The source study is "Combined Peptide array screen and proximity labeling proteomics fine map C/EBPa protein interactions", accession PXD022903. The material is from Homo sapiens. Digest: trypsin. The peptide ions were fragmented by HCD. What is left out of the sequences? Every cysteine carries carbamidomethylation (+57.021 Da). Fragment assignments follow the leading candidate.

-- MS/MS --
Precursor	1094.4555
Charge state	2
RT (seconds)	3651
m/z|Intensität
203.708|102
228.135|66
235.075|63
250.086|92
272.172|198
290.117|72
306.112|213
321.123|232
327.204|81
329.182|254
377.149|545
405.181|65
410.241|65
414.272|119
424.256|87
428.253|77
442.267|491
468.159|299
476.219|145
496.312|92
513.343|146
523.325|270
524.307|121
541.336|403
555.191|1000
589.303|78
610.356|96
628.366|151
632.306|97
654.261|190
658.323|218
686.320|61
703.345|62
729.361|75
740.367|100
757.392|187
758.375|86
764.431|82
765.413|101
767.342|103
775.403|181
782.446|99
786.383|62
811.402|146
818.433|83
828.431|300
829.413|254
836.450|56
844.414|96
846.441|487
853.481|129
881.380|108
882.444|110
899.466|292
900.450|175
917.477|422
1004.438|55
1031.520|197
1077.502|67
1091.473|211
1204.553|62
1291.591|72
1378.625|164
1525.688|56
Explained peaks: y2 (272.17); y8 (844.41); y9 (1004.44); y10 (1091.47); y11 (1204.55); y12 (1291.59); y13 (1378.63); y14 (1525.69)
Proposed sequence: SCCGPTFSSLSCGGGCLQPR
Conf.: strong, 90%
Modified residues: only the fixed ones; Monoisotopic mass: 2186.8966 Da; Precursor error: -0.1 ppm; Bonds covered: 8 of 19; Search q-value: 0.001; Peptide ends: one end was not made by the enzyme; Residues whose order the peaks leave open: S1-T6, G13-Q18, P19-R20